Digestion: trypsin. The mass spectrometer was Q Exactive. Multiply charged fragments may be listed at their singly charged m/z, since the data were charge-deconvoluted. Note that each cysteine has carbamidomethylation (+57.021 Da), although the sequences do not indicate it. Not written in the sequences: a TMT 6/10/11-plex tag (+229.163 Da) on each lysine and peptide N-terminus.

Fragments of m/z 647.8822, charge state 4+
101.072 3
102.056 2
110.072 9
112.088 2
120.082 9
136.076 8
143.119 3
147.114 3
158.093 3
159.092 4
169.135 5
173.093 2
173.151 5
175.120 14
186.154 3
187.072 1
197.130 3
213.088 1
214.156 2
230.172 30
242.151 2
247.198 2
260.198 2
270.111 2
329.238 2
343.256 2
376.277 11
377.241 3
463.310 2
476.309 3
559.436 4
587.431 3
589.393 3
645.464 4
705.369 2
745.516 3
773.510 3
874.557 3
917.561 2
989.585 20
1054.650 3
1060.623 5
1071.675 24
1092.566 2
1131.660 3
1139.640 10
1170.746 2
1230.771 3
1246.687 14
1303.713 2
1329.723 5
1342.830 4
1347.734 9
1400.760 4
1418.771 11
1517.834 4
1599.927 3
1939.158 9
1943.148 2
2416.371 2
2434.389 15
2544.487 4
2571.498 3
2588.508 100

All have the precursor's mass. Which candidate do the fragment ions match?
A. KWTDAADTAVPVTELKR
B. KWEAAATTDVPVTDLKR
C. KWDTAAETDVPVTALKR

A fits best.

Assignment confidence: 99%
Annotation:
y1 +R 175.120
y3 +LK 645.464
y7 1071.675
y8 +V 1170.746
y10 +TA 1342.830
y13 +AAD 1599.927
b1 +K 587.431
b2 +W 773.510
b3 +T 874.557
b4 +D 989.585
b5 +A 1060.623
b6 +A 1131.660
b7 +D 1246.687
b8 +T 1347.734
b9 +A 1418.771
b10 +V 1517.834
y1-NH3 158.093
y7-NH3 1054.650
b8-H2O 1329.723
b9-H2O 1400.760
a1 559.436
a2 745.516
parent 2588.508
immonium E 102.056
immonium R-NH3 112.088
immonium W 159.092
tag ion 230.172